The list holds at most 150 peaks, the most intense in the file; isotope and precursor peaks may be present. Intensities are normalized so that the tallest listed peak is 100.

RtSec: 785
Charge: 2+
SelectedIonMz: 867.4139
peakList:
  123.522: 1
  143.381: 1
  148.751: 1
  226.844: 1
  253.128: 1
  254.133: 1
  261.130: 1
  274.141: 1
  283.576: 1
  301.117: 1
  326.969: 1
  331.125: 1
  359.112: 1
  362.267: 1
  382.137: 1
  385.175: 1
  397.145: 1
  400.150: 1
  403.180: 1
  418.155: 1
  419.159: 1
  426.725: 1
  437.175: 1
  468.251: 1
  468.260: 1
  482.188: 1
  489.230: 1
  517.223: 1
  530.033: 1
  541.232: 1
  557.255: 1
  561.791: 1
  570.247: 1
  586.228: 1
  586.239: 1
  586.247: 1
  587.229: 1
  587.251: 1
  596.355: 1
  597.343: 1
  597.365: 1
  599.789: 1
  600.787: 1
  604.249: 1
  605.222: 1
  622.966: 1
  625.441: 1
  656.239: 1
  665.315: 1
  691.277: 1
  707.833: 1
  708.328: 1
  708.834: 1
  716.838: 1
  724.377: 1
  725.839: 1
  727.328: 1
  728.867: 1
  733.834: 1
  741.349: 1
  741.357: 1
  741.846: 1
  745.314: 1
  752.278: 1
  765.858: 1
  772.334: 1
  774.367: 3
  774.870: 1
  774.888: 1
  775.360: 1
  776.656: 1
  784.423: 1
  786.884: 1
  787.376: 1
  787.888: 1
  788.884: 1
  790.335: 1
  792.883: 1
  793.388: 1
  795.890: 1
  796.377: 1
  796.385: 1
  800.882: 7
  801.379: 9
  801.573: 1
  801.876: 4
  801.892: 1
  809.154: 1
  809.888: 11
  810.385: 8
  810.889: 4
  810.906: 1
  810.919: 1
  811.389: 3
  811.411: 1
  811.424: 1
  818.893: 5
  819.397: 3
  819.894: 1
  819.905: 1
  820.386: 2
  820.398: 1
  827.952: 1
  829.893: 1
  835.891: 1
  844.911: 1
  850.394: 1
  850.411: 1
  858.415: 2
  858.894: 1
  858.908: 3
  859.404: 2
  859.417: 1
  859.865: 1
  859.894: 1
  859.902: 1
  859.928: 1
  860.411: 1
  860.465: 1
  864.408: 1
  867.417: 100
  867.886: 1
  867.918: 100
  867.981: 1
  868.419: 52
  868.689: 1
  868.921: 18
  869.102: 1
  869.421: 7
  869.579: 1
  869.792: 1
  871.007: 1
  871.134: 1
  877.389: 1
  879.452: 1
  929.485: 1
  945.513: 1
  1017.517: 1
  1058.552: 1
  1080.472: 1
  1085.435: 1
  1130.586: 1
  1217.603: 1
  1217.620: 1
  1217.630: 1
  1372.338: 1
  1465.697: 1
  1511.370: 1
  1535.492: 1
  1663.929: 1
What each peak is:
- 253.128: y2
- 274.141: b3
- 331.125: int SEN
- 385.175: b4-H2O
- 403.180: b4
- 418.155: int SENS
- 468.260: y4
- 489.230: a5
- 517.223: b5
- 586.247: b6-H2O
- 596.355: y5
- 604.249: b6
- 741.357: b13^2
- 765.858: y13-NH3^2
- 772.334: b7-H2O
- 774.367: y13^2
- 774.870: y13^2 13C
- 790.335: b7
- 800.882: b14-H2O^2
- 801.379: b14-NH3^2
- 801.876: b14-NH3^2 13C
- 809.888: b14^2
- 810.385: b14^2 13C
- 810.889: b14^2 13C2
- 811.389: b14^2 13C3
- 858.415: precursor-H2O^2
- 858.908: precursor-NH3^2
- 859.404: precursor-NH3^2 13C
- 859.417: precursor-NH3^2 13C
- 867.417: precursor^2
- 867.918: precursor^2 13C
- 868.419: precursor^2 13C2
- 868.921: precursor^2 13C3
- 1130.586: y9
- 1217.603: y10
Candidate sequences:
#1 SVSENSWSNFKSKHP	99%
Precursor error: -2.1 ppm; Matched intensity: 80%; Protein's organism: Mus musculus; Precursor neutral mass: 1732.813 Da; Order not shown by the fragments: S1-V2, S8-F10, S12-K13

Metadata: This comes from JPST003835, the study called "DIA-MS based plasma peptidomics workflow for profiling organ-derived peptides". Organism(s): Mus musculus. Recorded for this sample: material: muscle; extract: endogenous peptide extract. Protease: none. The spectra were recorded on timsTOF HT.